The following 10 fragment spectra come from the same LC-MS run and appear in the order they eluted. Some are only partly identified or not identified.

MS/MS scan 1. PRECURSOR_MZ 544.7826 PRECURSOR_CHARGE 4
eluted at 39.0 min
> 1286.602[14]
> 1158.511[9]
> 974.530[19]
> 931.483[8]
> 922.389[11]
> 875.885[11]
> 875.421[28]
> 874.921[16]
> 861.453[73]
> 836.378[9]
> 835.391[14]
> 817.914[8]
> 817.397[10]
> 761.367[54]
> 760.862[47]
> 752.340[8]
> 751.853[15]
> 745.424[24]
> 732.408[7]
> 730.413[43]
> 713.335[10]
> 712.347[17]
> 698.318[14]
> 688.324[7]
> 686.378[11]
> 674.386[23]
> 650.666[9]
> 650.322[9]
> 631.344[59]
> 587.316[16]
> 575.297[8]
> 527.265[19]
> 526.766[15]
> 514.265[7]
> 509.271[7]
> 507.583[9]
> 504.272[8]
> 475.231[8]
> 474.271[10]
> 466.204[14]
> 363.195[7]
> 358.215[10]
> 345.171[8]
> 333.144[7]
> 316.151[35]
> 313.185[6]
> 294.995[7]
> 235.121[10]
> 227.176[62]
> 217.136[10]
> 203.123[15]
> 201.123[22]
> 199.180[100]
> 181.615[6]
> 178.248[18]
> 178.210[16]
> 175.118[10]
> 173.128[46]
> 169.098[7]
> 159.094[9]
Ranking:
#1 ILSLDLPHGGHLSHGFMTDK at M+1 [fairly confident]
What each peak is: a2 = 199.180, b2 = 227.176, SLD internal = 316.151, y3-H2O = 345.171, y3 = 363.195, y13+++ = 475.231, y14+++ = 507.583, y18+++ = 650.322, y6 = 698.318, y13++ = 712.347, b14-H2O++ = 730.413, y14-H2O++ = 751.853, y14-NH3++ = 752.340, y14++ = 760.862, y14++ isotope = 761.367, y15++ = 817.397, y7 = 835.391, y16++ = 874.921, y16++ isotope = 875.421, y12 = 1286.602

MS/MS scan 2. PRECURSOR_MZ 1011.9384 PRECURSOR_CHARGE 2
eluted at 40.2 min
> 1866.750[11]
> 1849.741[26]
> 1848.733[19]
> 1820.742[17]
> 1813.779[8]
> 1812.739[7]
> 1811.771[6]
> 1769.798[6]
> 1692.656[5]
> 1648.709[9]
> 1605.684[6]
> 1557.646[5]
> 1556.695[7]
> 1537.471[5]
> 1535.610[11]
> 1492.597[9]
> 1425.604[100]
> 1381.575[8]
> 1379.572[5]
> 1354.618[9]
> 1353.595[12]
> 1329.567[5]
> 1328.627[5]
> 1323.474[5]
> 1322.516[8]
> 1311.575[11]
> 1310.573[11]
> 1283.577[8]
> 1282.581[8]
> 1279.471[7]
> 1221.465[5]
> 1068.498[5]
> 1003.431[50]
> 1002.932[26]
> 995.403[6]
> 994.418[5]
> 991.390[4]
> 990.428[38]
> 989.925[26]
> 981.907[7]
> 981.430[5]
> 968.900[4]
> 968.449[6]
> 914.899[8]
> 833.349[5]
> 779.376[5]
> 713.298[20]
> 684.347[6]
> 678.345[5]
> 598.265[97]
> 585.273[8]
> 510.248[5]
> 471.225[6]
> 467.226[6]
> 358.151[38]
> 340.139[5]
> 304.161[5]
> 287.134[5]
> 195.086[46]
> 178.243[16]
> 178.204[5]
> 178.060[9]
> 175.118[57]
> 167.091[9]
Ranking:
#1 GHYLNVTAATMEDMYER and a sodium ion in place of a proton (+21.982 Da), position not fixed by the fragments [fairly confident]
What each peak is: a2 = 167.091, y1 = 175.118, b2 = 195.086, y2-NH3 = 287.134, y2 = 304.161, b3-H2O = 340.139, b3 = 358.151, y3 = 467.226, b5 = 585.273, y4 = 598.265, b6 = 684.347, y5 = 713.298, y14++ = 833.349, y15++ = 914.899, prec-H2O++ = 1002.932, prec-NH3++ = 1003.431, y10-NH3 = 1221.465, a12 = 1282.581, a12 isotope = 1283.577, b12 = 1310.573, b12 isotope = 1311.575, y11-NH3 = 1322.516, b13 = 1425.604, y13-NH3 = 1535.610, y14-NH3 = 1648.709, y15-NH3 = 1811.771, b16 = 1848.733, b16 isotope = 1849.741

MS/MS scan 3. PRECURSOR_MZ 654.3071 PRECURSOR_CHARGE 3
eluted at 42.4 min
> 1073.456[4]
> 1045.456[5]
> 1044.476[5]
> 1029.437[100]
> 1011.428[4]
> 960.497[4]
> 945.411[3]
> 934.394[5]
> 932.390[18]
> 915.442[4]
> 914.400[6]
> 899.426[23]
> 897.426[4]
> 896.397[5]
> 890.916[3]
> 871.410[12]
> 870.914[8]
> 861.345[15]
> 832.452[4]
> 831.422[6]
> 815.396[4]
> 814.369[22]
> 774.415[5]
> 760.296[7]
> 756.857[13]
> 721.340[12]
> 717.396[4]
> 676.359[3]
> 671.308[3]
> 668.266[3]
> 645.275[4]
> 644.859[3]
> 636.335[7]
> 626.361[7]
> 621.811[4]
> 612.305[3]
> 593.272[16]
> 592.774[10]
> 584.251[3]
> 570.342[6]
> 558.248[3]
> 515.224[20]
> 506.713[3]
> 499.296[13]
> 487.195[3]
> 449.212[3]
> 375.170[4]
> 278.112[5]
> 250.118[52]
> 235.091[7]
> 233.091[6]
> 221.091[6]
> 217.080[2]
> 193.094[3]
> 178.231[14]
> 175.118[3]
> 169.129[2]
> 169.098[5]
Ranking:
#1 YGLDATSVGDEGGFAPNIR and a sodium ion in place of a proton (+21.982 Da), position not fixed by the fragments [fairly confident]
What each peak is: y1 = 175.118, a2 = 193.094, b2 = 221.091, b4 = 449.212, y4 = 499.296, y5 = 570.342, y6 = 717.396, y14++ = 721.340, y15++ = 756.857, y7 = 774.415, y16++ = 814.369, y17++ = 870.914, y17++ isotope = 871.410, y18-NH3++ = 890.916, y18++ = 899.426, y9 = 960.497

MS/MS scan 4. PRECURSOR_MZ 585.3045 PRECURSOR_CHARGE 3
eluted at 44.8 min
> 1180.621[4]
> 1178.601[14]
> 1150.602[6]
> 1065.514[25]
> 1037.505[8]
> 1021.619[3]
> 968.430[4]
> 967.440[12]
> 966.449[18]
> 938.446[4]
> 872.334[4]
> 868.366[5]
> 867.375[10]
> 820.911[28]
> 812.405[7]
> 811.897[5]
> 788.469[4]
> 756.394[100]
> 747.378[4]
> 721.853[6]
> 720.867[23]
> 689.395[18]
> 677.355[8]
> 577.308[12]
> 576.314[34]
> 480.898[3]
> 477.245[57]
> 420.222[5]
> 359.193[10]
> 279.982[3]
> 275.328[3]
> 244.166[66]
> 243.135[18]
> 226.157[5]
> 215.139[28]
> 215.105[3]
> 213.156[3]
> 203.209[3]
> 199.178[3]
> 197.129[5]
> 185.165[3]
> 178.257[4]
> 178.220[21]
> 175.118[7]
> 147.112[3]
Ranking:
#1 LEASSIDEVVLVGGSTR with a sodium ion in place of a proton (+21.982 Da) (unlocalised) [fairly confident]
What each peak is: y1 = 175.118, a2 = 215.139, b2 = 243.135, ASSI internal = 359.193, y4 = 420.222, y5 = 477.245, y6 = 576.314, y11++ = 577.308, y13++ = 677.355, y7 = 689.395, y14++ = 720.867, y15-H2O++ = 747.378, y15++ = 756.394, y8 = 788.469, y16-H2O++ = 811.897, y16-NH3++ = 812.405, y16++ = 820.911, b8 = 867.375, a9 = 938.446, b9 = 966.449, b10 = 1065.514, a11 = 1150.602, b11 = 1178.601

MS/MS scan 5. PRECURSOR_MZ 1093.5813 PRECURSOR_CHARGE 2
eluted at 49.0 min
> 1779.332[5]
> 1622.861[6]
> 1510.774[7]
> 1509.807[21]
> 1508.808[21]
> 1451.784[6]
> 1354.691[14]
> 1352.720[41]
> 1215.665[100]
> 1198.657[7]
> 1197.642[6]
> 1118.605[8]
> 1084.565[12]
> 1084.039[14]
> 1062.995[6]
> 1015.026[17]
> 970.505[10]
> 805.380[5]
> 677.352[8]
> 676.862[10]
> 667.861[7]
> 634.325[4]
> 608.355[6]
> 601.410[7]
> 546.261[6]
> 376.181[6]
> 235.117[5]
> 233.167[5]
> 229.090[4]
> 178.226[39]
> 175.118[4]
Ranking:
#1 LFDSTIGVHPTSAEELVTLR at M+1 [fairly confident]
What each peak is: y1 = 175.118, a2 = 233.167, HP internal = 235.117, b3 = 376.181, b5-H2O = 546.261, y5 = 601.410, y12-H2O++ = 667.861, y12++ = 676.862, b6 = 677.352, b9 = 970.505, prec-NH3++ = 1084.565, y10 = 1118.605, y11-H2O = 1197.642, y11 = 1215.665, y12 = 1352.720, y13 = 1451.784, y14 = 1508.808, y14 isotope = 1509.807

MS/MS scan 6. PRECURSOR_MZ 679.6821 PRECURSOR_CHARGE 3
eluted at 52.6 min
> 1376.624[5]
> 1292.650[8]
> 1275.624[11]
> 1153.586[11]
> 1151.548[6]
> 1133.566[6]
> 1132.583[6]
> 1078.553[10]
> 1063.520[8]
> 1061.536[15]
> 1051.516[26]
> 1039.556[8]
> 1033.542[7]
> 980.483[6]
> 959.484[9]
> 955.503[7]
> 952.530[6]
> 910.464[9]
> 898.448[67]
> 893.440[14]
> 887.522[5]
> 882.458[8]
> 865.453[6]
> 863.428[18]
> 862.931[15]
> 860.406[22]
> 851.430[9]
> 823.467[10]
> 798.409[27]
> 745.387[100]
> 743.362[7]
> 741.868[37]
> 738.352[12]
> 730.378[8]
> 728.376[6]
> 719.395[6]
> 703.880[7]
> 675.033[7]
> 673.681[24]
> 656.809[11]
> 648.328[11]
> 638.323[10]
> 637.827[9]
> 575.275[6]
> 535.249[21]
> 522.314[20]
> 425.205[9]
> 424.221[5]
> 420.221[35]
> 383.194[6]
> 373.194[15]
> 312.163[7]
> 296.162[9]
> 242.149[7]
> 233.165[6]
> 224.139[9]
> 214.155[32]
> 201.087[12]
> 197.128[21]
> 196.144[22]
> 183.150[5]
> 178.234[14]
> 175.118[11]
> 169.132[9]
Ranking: no confident match

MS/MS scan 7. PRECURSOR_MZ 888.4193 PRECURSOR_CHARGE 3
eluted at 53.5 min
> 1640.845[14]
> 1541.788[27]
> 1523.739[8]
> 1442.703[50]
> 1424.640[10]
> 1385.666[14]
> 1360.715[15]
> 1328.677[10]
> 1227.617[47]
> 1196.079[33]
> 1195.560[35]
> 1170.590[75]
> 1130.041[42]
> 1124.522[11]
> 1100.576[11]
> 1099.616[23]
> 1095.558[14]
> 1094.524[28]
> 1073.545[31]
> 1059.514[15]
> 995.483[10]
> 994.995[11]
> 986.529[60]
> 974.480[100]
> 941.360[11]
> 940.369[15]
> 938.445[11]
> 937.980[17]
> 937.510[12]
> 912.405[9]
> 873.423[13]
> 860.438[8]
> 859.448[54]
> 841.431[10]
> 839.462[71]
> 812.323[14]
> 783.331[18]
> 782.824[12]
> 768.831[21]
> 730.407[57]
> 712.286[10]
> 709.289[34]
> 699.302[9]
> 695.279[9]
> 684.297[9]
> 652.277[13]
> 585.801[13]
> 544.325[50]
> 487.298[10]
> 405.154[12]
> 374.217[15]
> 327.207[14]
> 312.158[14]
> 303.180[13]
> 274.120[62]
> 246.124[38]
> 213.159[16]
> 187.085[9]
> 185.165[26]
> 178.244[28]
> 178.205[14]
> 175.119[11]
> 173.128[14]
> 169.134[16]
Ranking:
#1 SWMAAQDQPHENFIFPEEVLPR plus a sodium ion in place of a proton (+21.982 Da), site not determined [fairly confident]
What each peak is: y1 = 175.119, a2 = 246.124, b2 = 274.120, b3 = 405.154, b12++ = 709.289, b13++ = 782.824, b13++ isotope = 783.331, y7 = 839.462, y14++ = 873.423, y8 = 986.529, y16++ = 994.995, y18++ = 1094.524, y9 = 1099.616, y19++ = 1130.041, y20++ = 1195.560, y11 = 1360.715

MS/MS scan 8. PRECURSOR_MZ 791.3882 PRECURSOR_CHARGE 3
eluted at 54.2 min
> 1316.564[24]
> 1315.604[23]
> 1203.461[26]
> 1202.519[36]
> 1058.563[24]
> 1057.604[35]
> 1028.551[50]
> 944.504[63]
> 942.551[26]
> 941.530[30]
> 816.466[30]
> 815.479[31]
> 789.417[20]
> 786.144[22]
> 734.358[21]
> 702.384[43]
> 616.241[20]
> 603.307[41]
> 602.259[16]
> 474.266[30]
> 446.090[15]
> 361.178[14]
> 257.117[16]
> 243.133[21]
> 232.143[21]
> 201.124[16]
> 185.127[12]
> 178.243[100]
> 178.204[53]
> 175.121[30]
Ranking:
#1 NKEDQVDDEELLELVELEGR [fairly confident]
What each peak is: y1 = 175.121, y2 = 232.143, y3 = 361.178, y4 = 474.266, y5 = 603.307, y6 = 702.384, y8 = 944.504, y9 = 1057.604

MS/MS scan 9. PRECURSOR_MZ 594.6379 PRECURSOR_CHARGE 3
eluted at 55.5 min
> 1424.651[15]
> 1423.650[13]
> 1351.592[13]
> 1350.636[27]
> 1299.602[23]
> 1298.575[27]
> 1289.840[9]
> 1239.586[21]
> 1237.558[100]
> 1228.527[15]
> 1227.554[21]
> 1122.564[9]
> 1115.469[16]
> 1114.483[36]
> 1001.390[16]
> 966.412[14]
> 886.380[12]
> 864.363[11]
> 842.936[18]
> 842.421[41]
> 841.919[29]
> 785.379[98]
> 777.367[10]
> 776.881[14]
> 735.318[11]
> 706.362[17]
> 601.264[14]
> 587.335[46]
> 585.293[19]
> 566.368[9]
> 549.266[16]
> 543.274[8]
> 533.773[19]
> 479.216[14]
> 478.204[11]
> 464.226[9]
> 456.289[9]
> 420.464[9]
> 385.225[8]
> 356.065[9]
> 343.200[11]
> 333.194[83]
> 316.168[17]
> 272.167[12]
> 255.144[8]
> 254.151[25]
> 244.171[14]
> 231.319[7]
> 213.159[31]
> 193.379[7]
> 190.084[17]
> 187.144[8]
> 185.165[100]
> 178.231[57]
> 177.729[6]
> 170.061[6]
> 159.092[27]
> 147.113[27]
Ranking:
#1 VLGTLALLDEGETDWK + a sodium ion in place of a proton (+21.982 Da) (site open) [fairly confident]
What each peak is: y1 = 147.113, immonium W = 159.092, a2 = 185.165, b2 = 213.159, y2-NH3 = 316.168, y2 = 333.194, GTLA internal = 343.200, y4 = 549.266, y6 = 735.318, y14++ = 785.379, y15++ = 841.919, y15++ isotope = 842.421, y7 = 864.363, y8 = 1001.390, y9 = 1114.483, y10 = 1227.554, y11 = 1298.575

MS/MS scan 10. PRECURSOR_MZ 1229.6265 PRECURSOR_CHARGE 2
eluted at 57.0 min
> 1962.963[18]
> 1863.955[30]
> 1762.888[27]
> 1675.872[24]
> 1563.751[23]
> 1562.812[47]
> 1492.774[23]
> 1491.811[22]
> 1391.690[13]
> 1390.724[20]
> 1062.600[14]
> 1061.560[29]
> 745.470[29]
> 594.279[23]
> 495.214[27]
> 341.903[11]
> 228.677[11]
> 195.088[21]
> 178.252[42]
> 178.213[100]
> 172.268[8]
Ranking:
#1 GHGGWVTSLATTLDNSDVLLSASR at M+1 [fairly confident]
What each peak is: b2 = 195.088, b5 = 495.214, b6 = 594.279, y7 = 745.470, y10 = 1061.560, y13 = 1390.724, y15 = 1562.812, y16 = 1675.872, y17 = 1762.888, y18 = 1863.955

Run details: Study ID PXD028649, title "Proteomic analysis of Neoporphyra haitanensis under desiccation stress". The sample was taken from Pyropia haitanensis. Experimental condition: material: thalli; treatment: desiccation to 5% relative water content. Digested with trypsin. Measured on Orbitrap Fusion Lumos (HCD).